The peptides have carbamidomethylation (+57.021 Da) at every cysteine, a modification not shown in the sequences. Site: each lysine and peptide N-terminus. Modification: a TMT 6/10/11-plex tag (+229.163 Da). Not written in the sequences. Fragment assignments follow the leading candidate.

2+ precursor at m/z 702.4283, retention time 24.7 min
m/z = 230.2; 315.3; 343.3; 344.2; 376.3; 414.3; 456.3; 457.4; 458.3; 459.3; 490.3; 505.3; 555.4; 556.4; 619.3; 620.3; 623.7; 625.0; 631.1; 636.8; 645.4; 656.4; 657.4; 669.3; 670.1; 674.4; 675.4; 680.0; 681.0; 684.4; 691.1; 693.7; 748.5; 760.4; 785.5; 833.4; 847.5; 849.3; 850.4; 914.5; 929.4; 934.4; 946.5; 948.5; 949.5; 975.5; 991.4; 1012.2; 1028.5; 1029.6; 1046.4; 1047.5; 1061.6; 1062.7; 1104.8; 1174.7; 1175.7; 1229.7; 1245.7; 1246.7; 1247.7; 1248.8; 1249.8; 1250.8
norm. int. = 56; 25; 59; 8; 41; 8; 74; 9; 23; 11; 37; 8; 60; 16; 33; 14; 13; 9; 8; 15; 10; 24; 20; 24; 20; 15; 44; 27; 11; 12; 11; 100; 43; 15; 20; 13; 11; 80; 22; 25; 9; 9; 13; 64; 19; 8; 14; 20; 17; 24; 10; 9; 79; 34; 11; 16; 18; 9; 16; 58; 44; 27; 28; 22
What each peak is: 376.3 (y1 +K), 490.3 (y2 +N), 619.3 (y3 +E), 748.5 (y4 +E), 849.3 (y5 +T), 948.5 (y6 +V), 1061.6 (y7 +L), 343.3 (b1 +I), 456.3 (b2 +L), 555.4 (b3 +V), 656.4 (b4 +T), 785.5 (b5 +E), 914.5 (b6 +E), 1028.5 (b7 +N), 315.3 (a1), 693.7 (p-H2O 2+), 457.4 (b2 iso1), 556.4 (b3 iso1), 620.3 (y3 iso1), 850.4 (y5 iso1), 949.5 (y6 iso1), 1062.7 (y7 iso1)
Hits:
1) ILVTEENK [very strong]
Theoretical neutral mass: 1402.8437 Da; Share of listed intensity explained: 54%; Bond coverage: 7 of 7; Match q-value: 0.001; Stretches of unproven order: none

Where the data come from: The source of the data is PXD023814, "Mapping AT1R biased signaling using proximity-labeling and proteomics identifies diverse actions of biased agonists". The sample was sourced from Homo sapiens. Cleaved with trypsin. The fragmentation method was CID. Fragment tolerance: 0.5 m/z.